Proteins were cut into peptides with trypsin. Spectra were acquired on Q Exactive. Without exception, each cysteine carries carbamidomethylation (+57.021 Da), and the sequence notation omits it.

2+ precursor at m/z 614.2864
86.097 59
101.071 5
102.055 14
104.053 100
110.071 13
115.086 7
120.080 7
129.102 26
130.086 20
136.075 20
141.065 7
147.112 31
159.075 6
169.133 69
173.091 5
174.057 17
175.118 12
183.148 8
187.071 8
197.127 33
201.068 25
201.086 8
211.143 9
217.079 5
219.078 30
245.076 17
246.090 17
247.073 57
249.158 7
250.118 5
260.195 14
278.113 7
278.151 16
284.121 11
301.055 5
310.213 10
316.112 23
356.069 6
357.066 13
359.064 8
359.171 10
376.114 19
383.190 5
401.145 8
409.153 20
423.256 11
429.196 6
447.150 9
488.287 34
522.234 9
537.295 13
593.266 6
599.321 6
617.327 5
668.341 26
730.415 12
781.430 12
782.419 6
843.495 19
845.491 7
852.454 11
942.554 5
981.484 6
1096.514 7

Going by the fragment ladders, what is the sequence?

The precursor at m/z 614.2864 with charge 2+ has a neutral mass of 1226.558 Da.

The y series goes from the C-terminus, and its starting value is water plus a proton (19.018):
y1 147.112: +128.094 = K
y2 260.195: +113.083 = L/I
y3 423.256: +163.061 = Y
y4 537.295: +114.039 = N
y5 668.341: +131.046 = M
y6 781.430: +113.089 = L/I
y7 852.454: +71.024 = A
y8 981.484: +129.030 = E
y9 1096.514: +115.030 = D
Taking the last y ion from MH+ leaves 131.05 = M

b series read N-terminus first; origin at a proton (1.007):
b2 247.073: +246.066 = a gap consistent with D + M
b3 376.114: +129.041 = E
b4 447.150: +71.036 = A

The matching sequence is MDEAIMNYIK, which has a calculated mass of 1226.568 Da. The mass differences alone cannot distinguish L from I.

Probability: 99%
Assigned peaks: imm M 104.053 | imm L/I 86.097 | b2 247.073 | y1 147.112 | a2 219.078 | y5 668.341 | y1-H2O 129.102 | DEA internal 316.112 | y1-NH3 130.086 | MNY internal 409.153 | imm Y 136.075 | b3 376.114 | MN internal 246.090 | DE internal 245.076 | y2 260.195 | imm E 102.055 | y4 537.295 | y6 781.430 | y3 423.256 | y7 852.454 | IMN internal 359.171 | b4 447.150 | IMNY internal 522.234 | EA internal 201.086 | y9 1096.514 | NY internal 278.113 | DEAI internal 429.196 | y8 981.484 | NY-CO internal 250.118 | DE-CO internal 217.079 | EA-CO internal 173.091
Likely also present: ADPVLLEPIMK, 2+, precursor 613.34. Ions: b2 187.071 | y2 278.151 | b3 284.121 | b4 383.190 | y4 488.287 | y5 617.327 | y6 730.415 | y7 843.495